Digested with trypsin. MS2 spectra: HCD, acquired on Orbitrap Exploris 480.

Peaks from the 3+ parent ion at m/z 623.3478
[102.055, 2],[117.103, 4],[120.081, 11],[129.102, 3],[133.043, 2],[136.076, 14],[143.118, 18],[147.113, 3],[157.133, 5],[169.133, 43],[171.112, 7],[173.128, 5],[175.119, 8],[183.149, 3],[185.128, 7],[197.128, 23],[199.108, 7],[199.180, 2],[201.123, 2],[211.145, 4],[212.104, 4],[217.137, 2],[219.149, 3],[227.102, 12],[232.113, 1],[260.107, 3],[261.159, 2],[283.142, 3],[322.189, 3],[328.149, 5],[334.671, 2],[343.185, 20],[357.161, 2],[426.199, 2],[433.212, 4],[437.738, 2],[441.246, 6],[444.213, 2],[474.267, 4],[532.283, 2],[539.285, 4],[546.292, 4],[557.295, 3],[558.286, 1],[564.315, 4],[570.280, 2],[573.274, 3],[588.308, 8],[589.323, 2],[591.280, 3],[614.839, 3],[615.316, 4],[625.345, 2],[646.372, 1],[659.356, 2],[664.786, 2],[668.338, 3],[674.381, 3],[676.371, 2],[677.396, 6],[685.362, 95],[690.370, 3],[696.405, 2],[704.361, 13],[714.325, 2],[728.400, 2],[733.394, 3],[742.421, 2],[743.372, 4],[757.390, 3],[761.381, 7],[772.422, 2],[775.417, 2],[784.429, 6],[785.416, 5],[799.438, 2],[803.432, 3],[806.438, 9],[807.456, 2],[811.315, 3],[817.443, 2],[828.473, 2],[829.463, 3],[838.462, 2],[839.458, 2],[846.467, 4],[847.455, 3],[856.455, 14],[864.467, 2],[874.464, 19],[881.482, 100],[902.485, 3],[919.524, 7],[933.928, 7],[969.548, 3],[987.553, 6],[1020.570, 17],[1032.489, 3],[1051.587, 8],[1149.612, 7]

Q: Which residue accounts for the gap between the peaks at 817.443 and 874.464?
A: The step is 57.021; glycine (G) has residue mass 57.021 and matches it.

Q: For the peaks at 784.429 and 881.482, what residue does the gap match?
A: Peak-to-peak difference 97.053; matches proline (P), residue mass 97.053.

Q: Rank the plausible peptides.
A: IAGTVDFIGIPVPNAVER, near certain, 99%

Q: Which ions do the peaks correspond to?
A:
E immonium	102.055
F immonium	120.081
int IG-CO	143.118
a2	157.133
int PV-CO	169.133
int IG	171.112
int TV-CO	173.128
y1	175.119
int IP-CO	183.149
b2	185.128
int PV	197.128
int TV	201.123
int IP	211.145
int PN	212.104
int FI	261.159
int PNA	283.142
y6-NH3++	334.671
y6++	343.185
y8++	441.246
y4	474.267
b6-H2O	539.285
b6	557.295
y5	588.308
y6-NH3	668.338
y6	685.362
b7	704.361
y7	784.429
b8-H2O	799.438
b8	817.443
a9	846.467
b9-H2O	856.455
b9	874.464
y8	881.482
b10-H2O	969.548
b10	987.553
y10	1051.587

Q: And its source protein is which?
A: 3-oxoacyl-[acyl-carrier-protein] synthase (fabF1, Q1MFH0, Rhizobium johnstonii), residues 59 to 76; it is shared, with other genes numbering 8.